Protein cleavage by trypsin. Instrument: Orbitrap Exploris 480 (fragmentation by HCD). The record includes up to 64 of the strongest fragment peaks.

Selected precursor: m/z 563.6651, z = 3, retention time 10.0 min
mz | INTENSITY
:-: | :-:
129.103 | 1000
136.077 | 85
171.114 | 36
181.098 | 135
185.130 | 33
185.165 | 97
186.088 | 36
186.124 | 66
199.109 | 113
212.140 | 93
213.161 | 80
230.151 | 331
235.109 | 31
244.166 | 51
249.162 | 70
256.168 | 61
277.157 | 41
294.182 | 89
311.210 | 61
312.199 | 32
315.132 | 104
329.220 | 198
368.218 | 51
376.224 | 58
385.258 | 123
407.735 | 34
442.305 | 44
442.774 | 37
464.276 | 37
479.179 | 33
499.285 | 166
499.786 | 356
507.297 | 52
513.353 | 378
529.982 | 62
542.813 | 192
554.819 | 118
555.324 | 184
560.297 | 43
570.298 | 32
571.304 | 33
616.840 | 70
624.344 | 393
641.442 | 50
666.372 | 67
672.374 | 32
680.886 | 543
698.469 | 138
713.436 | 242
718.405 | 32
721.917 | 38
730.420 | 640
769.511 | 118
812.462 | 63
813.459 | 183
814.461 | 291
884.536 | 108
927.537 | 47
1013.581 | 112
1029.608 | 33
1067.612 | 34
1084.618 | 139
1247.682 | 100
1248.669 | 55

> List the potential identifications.
1. TKVLYAEDAGKPLRK [0.99]

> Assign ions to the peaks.
513.353  y4
698.469  y6
769.511  y7
385.258  y7(2+)
884.536  y8
442.774  y8(2+)
1013.581  y9
507.297  y9(2+)
1084.618  y10
542.813  y10(2+)
1247.682  y11
624.344  y11(2+)
680.886  y12(2+)
730.420  y13(2+)
529.982  y14(3+)
230.151  b2
329.220  b3
442.305  b4
129.103  y1-H2O
672.374  y12-NH3(2+)
212.140  b2-H2O
311.210  b3-H2O
294.182  b5-H2O(2+)
185.165  internal VL-CO
186.124  internal GK
213.161  internal VL
235.109  internal YA
249.162  internal LY-CO
277.157  internal LY
376.224  internal VLY
479.179  internal YAED
136.077  imm(Y)